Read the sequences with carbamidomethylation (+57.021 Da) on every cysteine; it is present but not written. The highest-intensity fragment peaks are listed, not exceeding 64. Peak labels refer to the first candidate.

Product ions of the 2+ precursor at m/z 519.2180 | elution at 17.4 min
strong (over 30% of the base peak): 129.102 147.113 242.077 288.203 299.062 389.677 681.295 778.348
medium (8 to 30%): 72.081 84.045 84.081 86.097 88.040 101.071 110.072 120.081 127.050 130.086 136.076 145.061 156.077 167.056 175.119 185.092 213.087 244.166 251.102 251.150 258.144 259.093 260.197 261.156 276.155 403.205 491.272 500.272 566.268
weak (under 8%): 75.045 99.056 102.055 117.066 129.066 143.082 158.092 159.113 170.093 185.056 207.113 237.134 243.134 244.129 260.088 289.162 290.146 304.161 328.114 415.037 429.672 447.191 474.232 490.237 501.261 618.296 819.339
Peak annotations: 88.040 = imm D, 117.066 = a2, 127.050 = b2-H2O, 136.076 = imm Y, 145.061 = b2, 158.092 = y1-NH3, 175.119 = y1, 242.077 = b3-H2O, 260.088 = b3, 289.162 = y2, 328.114 = internal DPD, 389.677 = y6²⁺, 403.205 = y3, 447.191 = y7²⁺, 566.268 = y4, 681.295 = y5, 778.348 = y6
Sequence: GSDPDYNNR
Estimated probability: 99%
Mods: none; Elemental formula: C41H60N14O18; Precursor error: +0.4 ppm; Bonds covered: 7 of 8; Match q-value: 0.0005; Termini: one end was not made by the enzyme; Order taken from the database: G1-S2

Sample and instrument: Material from Porites lobata was analysed. Conditions of this sample: material: coral fragment; extract: host S9 post-mitochondrial protein fraction, tryptic digest. The protein sample was treated with trypsin for digestion. Peptides were fragmented with HCD and the spectra were recorded on Q Exactive.